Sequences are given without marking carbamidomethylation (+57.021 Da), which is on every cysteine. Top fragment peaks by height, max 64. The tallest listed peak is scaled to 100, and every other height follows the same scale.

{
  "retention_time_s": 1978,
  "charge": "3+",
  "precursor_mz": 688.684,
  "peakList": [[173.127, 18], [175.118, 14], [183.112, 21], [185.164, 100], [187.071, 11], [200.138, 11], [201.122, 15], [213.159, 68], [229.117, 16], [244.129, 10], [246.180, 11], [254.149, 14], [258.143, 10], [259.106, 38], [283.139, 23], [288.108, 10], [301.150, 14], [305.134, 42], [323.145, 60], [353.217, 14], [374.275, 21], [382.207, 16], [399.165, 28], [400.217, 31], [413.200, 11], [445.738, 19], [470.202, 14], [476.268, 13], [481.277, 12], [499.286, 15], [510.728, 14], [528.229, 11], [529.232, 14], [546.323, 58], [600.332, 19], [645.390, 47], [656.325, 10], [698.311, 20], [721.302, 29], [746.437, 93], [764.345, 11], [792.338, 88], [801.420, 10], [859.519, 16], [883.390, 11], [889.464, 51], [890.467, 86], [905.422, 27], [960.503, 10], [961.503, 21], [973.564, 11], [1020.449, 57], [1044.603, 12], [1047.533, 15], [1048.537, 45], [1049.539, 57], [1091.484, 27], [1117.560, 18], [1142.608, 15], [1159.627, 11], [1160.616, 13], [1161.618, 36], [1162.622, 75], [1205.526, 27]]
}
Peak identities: 246.180 y2 +VK, 374.275 y3 +K, 546.323 y5 +GD, 645.390 y6 +V, 746.437 y7 +T, 859.519 y8 +L, 973.564 y9 +N, 1044.603 y10 +A, 1159.627 y11 +D, 323.145 b3 +NAH, 721.302 b6 +PWD, 792.338 b7 +A, 905.422 b8 +L, 1020.449 b9 +D, 510.728 b9(2+), 1091.484 b10 +A, 1205.526 b11 +N, 1142.608 y11-17, 305.134 b3-18, 764.345 a7, 258.143 internal-TVG, 301.150 internal-GDK, 399.165 internal-PWD, 400.217 internal-ANLT, 470.202 internal-PWDA, 698.311 internal-PWDALD
Peptide call: NAHPWDALDANLTVGDKVK, high
Modified residues: none | Monoisotopic mass: 2063.0436 Da | Bonds covered: 12 of 18 | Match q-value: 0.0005 | Protein's organism: Flavobacterium johnsoniae | Observed mass: 2063.030 Da | Cleavage: one end was not made by the enzyme | Order not shown by the fragments: N1-H3, P4-D6, G15-D16, V18-K19

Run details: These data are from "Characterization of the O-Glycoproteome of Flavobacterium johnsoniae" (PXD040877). The sample under study is from Flavobacterium johnsoniae UW101. Sample details: strain: UW101; material: soluble fraction; extract: SDS-PAGE gel bands, trypsin digest. For digestion, trypsin was used. The experiment used Orbitrap Fusion Lumos as its mass spectrometer.